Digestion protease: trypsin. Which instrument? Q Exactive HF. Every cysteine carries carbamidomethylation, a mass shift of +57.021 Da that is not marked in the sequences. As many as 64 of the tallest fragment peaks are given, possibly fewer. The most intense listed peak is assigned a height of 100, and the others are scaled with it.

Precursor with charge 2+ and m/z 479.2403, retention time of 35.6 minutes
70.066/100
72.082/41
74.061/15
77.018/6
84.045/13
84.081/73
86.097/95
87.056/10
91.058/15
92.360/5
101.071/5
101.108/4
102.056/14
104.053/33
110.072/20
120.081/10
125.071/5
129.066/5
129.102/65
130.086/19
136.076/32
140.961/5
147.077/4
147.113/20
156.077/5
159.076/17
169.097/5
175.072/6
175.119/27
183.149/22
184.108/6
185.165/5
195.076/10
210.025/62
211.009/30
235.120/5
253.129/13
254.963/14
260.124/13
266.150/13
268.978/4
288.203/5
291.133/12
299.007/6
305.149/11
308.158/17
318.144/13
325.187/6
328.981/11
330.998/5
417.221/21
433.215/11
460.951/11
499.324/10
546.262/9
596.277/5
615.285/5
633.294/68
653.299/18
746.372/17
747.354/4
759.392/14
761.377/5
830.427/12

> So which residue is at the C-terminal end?
Arginine (R)

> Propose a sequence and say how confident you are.
- NPISEQNR | firm, 99%

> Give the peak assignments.
175.119 [y1 +R], 417.221 [y3 +QN], 546.262 [y4 +E], 633.294 [y5 +S], 746.372 [y6 +I], 325.187 [b3 +NPI], 615.285 [y5-H2O], 195.076 [b2-NH3], 308.158 [b3-NH3], 87.056 [a1], 184.108 [a2], 70.066 [immonium P], 84.045 [immonium E-H2O], 86.097 [immonium L/I], 101.071 [immonium Q], 102.056 [immonium E]

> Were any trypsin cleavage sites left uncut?
The peptide contains none.